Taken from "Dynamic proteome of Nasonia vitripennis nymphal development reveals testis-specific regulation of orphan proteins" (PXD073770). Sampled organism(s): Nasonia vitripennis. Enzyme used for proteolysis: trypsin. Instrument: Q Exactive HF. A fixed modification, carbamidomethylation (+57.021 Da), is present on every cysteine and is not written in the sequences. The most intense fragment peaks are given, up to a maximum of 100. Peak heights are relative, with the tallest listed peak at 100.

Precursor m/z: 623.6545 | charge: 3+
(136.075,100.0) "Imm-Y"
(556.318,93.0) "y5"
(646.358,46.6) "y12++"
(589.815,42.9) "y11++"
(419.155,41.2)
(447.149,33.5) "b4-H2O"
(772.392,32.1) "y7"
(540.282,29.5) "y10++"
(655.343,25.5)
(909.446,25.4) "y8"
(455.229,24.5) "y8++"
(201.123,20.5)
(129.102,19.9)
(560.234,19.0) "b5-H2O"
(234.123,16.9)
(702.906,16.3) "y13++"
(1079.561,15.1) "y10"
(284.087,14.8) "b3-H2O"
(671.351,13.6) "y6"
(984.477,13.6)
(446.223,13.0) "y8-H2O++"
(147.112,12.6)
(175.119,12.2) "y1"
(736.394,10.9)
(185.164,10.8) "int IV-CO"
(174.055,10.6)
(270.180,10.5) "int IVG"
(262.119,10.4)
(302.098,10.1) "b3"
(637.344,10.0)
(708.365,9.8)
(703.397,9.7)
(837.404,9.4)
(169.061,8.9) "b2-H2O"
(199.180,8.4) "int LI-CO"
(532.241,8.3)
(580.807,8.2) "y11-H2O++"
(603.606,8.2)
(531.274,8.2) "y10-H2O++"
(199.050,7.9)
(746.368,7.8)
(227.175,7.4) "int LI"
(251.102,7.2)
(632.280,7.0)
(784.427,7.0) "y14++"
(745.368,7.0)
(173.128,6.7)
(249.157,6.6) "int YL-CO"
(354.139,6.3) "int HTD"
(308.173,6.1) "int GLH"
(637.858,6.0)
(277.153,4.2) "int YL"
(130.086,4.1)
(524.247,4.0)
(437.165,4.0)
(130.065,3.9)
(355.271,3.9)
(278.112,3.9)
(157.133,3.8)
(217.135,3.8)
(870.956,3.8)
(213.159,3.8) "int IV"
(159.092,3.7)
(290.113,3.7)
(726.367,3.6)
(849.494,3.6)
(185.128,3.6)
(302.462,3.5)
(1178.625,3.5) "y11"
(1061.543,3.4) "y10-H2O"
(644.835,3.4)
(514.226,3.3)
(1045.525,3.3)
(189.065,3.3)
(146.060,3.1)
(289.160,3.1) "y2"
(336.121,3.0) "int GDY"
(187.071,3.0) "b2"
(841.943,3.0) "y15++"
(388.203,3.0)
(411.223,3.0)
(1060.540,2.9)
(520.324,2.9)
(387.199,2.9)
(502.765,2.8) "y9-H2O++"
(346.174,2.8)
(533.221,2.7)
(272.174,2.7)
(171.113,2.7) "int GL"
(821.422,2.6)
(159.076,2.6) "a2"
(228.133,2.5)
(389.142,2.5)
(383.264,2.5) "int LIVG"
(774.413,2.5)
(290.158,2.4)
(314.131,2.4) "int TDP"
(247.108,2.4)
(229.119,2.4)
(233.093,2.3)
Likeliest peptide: EGDYLIVGLHTDPAVNR [0.99]
Modifications: none
Molecular formula: C82H129N23O27
Intensity explained: 62%
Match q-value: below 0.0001
Protein match: ethanolamine-phosphate cytidylyltransferase (100117898, A0A7M7G492)
Organism: Nasonia vitripennis
Observed mass: 1867.942 Da
Order not fixed by the main ion series: E1-G2, G8-L9, P13-V15